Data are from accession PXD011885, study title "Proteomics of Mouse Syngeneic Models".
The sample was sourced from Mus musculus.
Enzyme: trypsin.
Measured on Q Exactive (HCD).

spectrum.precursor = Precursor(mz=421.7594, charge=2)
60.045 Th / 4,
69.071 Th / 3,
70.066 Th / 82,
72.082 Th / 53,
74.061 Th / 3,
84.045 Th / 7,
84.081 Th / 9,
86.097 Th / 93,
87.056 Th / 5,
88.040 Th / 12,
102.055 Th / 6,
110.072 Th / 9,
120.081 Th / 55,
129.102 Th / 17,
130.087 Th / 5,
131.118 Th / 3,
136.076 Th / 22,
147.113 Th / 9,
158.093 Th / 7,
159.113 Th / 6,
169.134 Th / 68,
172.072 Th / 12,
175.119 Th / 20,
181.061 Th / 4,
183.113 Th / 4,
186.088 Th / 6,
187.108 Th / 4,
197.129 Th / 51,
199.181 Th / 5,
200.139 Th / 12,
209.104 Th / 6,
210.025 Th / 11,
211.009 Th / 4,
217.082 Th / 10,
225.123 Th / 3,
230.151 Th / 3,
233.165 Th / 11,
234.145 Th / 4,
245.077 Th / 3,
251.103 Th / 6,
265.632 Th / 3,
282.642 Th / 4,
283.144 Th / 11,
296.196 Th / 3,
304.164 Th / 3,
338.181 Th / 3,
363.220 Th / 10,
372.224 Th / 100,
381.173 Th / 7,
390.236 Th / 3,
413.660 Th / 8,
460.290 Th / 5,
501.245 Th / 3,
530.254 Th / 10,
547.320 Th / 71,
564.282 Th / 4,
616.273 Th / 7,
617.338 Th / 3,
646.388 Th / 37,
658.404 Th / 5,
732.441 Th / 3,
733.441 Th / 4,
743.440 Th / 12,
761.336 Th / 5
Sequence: VPVSTALR
Certainty: secure, 99%
Calculated monoisotopic mass: 841.5022 Da; Intensity explained: 64%; Bond coverage: 5 of 7; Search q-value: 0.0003; From protein: Gag protein (Q3UGR7); Protein positions: 12-19; Organism: Mus musculus; Order not fixed by the main ion series: T5-L7
Interpreted peaks:
60.045 Th / 4 S immonium,
69.071 Th / 3 ?,
70.066 Th / 82 P immonium,
72.082 Th / 53 V immonium,
74.061 Th / 3 T immonium,
84.045 Th / 7 ?,
84.081 Th / 9 ?,
86.097 Th / 93 L/I immonium,
87.056 Th / 5 ?,
88.040 Th / 12 ?,
102.055 Th / 6 ?,
110.072 Th / 9 ?,
120.081 Th / 55 ?,
129.102 Th / 17 ?,
130.087 Th / 5 ?,
131.118 Th / 3 ?,
136.076 Th / 22 ?,
147.113 Th / 9 ?,
158.093 Th / 7 y1-NH3,
159.113 Th / 6 internal-VS-CO,
169.134 Th / 68 a2,
172.072 Th / 12 ?,
175.119 Th / 20 y1,
181.061 Th / 4 ?,
183.113 Th / 4 ?,
186.088 Th / 6 ?,
187.108 Th / 4 internal-VS,
197.129 Th / 51 b2,
199.181 Th / 5 ?,
200.139 Th / 12 ?,
209.104 Th / 6 ?,
210.025 Th / 11 ?,
211.009 Th / 4 ?,
217.082 Th / 10 ?,
225.123 Th / 3 ?,
230.151 Th / 3 ?,
233.165 Th / 11 ?,
234.145 Th / 4 ?,
245.077 Th / 3 ?,
251.103 Th / 6 ?,
265.632 Th / 3 ?,
282.642 Th / 4 ?,
283.144 Th / 11 ?,
296.196 Th / 3 b3,
304.164 Th / 3 ?,
338.181 Th / 3 ?,
363.220 Th / 10 y7-H2O(2+),
372.224 Th / 100 y7(2+),
381.173 Th / 7 ?,
390.236 Th / 3 ?,
413.660 Th / 8 ?,
460.290 Th / 5 y4,
501.245 Th / 3 ?,
530.254 Th / 10 ?,
547.320 Th / 71 y5,
564.282 Th / 4 ?,
616.273 Th / 7 ?,
617.338 Th / 3 ?,
646.388 Th / 37 y6,
658.404 Th / 5 ?,
732.441 Th / 3 ?,
733.441 Th / 4 ?,
743.440 Th / 12 y7,
761.336 Th / 5 ?